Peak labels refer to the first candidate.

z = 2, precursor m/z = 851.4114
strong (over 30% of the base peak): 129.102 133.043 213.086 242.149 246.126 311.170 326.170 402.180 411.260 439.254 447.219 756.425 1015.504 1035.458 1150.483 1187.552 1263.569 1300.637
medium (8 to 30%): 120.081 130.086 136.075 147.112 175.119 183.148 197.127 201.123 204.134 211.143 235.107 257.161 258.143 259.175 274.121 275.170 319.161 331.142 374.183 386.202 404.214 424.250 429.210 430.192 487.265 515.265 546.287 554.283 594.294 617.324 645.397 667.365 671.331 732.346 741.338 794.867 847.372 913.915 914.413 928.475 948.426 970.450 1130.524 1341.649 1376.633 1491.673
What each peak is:
  129.102 y1-H2O
  130.086 y1-NH3
  147.112 y1
  183.148 a2
  211.143 b2
  257.161 y2-H2O
  258.143 y2-NH3
  275.170 y2
  326.170 b3
  386.202 y3-H2O
  404.214 y3
  411.260 a4
  439.254 b4
  554.283 int. PDILD
  617.324 y5
  667.365 b6
  732.346 y6
  794.867 y14++
  847.372 y7
  948.426 y8
  1035.458 y9
  1150.483 y10
  1263.569 y11
  1491.673 y13
Likeliest peptide: IPDILDSTDDNVEQK [99%]
Modifications: none; Chemical formula: C71H116N18O30; Theoretical neutral mass: 1700.8105 Da; Neutral mass: 1700.808 Da; Order not fixed by the main ion series: N11-V12
Further peaks fit a co-eluting peptide: AGLC[Carbamidomethyl]IGDSGDPLVQDGK (2+, m/z 851.41): y2 204.134, b3 242.149, y3 319.161, b4 402.180, y4 447.219, b5 515.265, y5 546.287, y7 756.425, y9 928.475, y10 1015.504, y11 1130.524, y12 1187.552, y13 1300.637

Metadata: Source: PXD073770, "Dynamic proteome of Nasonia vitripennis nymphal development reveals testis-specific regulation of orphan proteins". Sampled organism(s): Nasonia vitripennis. For digestion, trypsin was used. MS used: Q Exactive HF.